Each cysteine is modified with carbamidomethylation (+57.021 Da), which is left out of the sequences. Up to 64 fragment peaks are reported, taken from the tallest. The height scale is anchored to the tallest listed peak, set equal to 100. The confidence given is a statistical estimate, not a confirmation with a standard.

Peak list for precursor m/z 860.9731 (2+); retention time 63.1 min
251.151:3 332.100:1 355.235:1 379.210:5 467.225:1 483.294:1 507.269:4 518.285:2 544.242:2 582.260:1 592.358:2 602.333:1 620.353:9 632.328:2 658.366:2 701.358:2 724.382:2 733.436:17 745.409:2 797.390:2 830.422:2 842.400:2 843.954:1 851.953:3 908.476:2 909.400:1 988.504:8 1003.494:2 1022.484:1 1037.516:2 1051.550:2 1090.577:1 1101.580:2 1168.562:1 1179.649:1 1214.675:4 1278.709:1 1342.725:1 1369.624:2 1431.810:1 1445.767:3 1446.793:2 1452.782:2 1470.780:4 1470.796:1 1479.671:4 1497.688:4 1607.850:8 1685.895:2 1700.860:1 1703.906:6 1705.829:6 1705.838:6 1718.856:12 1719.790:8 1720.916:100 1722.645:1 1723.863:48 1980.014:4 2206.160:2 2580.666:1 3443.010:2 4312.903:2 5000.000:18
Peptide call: LHQQLIPMELELEK
Assignment confidence: almost certain
Monoisotopic mass: 1719.9229 Da | Mass error: +5.1 ppm | Bond coverage: 8 of 13 | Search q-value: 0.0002 | Precursor neutral mass: 1719.932 Da
Ions assigned: 733.436 b6 | 620.353 b5 | 1607.850 y13 | 988.504 y8 | 379.210 b3 | 507.269 b4 | 1214.675 y10 | 1470.780 y12 | 251.151 b2 | 1101.580 y9 | 592.358 a5 | 1452.782 y12-H2O | 518.285 y4 | 602.333 b10 2+ | 355.235 QLI internal | 483.294 QQLI internal | 1090.577 b9 | 1342.725 y11

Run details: The sample originates from Adineta vaga. Sample details: material: whole animal soluble protein extract. The proteins had been digested by trypsin. The instrument in this experiment was timsTOF Pro.